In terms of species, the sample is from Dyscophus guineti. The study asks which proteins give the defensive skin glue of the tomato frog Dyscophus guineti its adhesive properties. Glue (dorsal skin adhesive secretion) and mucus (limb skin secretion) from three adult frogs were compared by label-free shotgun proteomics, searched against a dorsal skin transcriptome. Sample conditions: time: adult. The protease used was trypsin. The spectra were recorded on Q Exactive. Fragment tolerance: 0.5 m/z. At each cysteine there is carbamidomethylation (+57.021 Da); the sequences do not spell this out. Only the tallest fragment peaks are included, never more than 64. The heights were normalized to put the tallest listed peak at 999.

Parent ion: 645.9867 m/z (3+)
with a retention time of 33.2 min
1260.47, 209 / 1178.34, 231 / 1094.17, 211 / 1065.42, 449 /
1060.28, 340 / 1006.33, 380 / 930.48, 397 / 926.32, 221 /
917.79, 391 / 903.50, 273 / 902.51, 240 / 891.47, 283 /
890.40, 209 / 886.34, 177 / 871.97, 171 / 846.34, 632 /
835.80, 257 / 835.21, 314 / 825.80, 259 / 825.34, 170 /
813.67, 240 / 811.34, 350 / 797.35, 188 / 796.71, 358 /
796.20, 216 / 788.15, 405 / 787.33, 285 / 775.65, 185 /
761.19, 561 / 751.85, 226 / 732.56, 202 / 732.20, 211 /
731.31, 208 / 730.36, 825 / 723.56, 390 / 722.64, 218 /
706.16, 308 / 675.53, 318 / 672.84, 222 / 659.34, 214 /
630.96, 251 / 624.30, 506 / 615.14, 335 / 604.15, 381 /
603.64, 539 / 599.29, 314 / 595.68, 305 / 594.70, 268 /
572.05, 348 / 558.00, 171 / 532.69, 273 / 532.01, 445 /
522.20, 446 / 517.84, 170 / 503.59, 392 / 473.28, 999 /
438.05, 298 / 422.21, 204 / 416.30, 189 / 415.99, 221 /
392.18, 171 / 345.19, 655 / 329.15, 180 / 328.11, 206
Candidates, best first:
* GMKPGMSWMSIGSLGAPTK (0.99)
Modifications: none; Molecular formula: C84H138N22O24S3; Precursor error: -1.7 ppm; Intensity explained: 35%; Cleavages seen: 7 of 18; Protein match: PRIT domain-containing protein (A0AAU7BBB6); Precursor neutral mass: 1934.938 Da
Ion assignments: 328.11 -> y3-17; 345.19 -> y3; 416.30 -> y4; 422.21 -> y9(2+); 473.28 -> y5; 503.59 -> b9(2+); 594.70 -> b11-18(2+); 603.64 -> b11(2+); 624.30 -> y12(2+); 730.36 -> y8; 731.31 -> y8 isotope; 732.20 -> b14(2+); 751.85 -> b15-18(2+); 787.33 -> b16-18(2+); 796.71 -> b16(2+); 886.34 -> b18-18(2+); 930.48 -> y10; 1006.33 -> b9